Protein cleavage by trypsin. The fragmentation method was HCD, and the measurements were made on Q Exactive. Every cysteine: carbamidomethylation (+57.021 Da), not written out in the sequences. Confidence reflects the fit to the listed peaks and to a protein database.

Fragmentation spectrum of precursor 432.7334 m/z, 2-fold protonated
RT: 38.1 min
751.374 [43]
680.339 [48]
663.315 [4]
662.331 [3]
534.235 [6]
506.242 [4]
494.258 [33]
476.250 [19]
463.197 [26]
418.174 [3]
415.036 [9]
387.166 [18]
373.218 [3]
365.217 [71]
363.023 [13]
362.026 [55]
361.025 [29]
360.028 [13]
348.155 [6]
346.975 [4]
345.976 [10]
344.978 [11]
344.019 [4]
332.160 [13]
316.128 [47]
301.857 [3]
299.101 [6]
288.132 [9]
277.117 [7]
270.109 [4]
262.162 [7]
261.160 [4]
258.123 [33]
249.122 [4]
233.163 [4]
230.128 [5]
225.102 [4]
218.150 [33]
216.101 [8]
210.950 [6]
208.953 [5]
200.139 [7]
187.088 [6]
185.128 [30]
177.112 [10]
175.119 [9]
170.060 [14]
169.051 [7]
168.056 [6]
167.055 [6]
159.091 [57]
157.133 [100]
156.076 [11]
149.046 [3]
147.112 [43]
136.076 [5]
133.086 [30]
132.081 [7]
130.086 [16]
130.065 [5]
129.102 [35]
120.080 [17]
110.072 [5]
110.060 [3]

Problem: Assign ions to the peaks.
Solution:
147.112 y1 +K
218.150 y2 +A
365.217 y3 +F
494.258 y4 +E
680.339 y5 +W
751.374 y6 +A
185.128 b2 +LA
129.102 y1-H2O
130.086 y1-NH3
200.139 y2-H2O
476.250 y4-H2O
662.331 y5-H2O
663.315 y5-NH3
332.160 y5-NH3++
157.133 a2
230.128 int(AW-CO)
249.122 int(EF-CO)
258.123 int(AW)
277.117 int(EF)
288.132 int(WE-CO)
316.128 int(WE)
348.155 int(EFA)
387.166 int(AWE)
463.197 int(WEF)
534.235 int(AWEF)
120.080 Imm-F
159.091 Imm-W

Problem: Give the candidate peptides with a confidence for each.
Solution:
* LAWEFAK (firm, 99%)

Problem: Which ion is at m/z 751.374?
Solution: Ion y6 is the peak at m/z 751.374: the last 6 residues (AWEFAK), charge 1+.

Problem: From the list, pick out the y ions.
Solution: y1, y2, y3, y4, y5 and y6.